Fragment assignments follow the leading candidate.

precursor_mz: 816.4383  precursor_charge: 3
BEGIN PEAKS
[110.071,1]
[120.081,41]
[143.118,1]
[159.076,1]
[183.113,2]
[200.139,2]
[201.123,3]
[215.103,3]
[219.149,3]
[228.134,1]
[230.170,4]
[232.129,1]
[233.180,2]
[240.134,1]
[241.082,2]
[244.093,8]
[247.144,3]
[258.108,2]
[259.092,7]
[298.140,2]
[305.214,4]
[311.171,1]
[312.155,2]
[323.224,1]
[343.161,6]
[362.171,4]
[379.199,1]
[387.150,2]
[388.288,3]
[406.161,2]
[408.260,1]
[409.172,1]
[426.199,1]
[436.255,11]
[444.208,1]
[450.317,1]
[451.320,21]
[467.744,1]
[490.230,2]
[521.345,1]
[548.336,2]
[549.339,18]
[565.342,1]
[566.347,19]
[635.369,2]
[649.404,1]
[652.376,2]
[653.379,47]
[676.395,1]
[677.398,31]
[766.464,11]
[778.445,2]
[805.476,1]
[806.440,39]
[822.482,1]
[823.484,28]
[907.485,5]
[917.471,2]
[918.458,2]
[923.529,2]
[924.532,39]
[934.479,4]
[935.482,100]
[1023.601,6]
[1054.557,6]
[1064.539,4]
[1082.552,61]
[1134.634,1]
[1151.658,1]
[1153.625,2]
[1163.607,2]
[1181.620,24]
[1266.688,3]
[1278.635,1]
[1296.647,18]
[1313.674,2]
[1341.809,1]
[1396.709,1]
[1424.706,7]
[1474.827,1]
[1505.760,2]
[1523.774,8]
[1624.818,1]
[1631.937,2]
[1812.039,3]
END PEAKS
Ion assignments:
imm. F: 120.081
internal TG: 159.076
internal VT-H2O: 183.113
internal QV-CO: 200.139
internal VT: 201.123
internal VD: 215.103
internal FV-CO: 219.149
internal QV: 228.134
internal EE-H2O: 241.082
internal DQ: 244.093
internal FV: 247.144
internal QE: 258.108
internal EE: 259.092
tag ion: 305.214
internal VDQ: 343.161
internal FVD: 362.171
internal QEE: 387.150
internal EEF: 406.161
a1: 408.260
b1: 436.255
internal DQVT: 444.208
y1: 451.320
internal FVDQ: 490.230
a2: 521.345
y2-H2O: 548.336
b2: 549.339
y2: 566.347
y3-H2O: 635.369
a3: 649.404
y3: 653.379
b3: 677.398
y4: 766.464
a4: 778.445
y5-H2O: 805.476
b4: 806.440
y5: 823.484
a5: 907.485
b5-H2O: 917.471
b5-NH3: 918.458
y6: 924.532
b5: 935.482
y7: 1023.601
a6: 1054.557
b6-H2O: 1064.539
b6: 1082.552
y8-NH3: 1134.634
y8: 1151.658
a7: 1153.625
b7-H2O: 1163.607
b7: 1181.620
y9: 1266.688
b8-H2O: 1278.635
b8: 1296.647
a9: 1396.709
b9: 1424.706
b10-H2O: 1505.760
b10: 1523.774
b11: 1624.818
Plausible peptides: {"[+304.2071]-MIQEEFVDQVTGLSDK[+304.2071]": "near certain, 99%"}
Modifications: a TMTpro tag on the N-terminus and a TMTpro tag on K16; Elemental formula: C95[13C]14H177N21[15N]4O35S; Matched intensity: 93%

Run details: The sample comes from Rattus norvegicus. Digestion enzyme: trypsin. Acquisition was done on Q Exactive HF.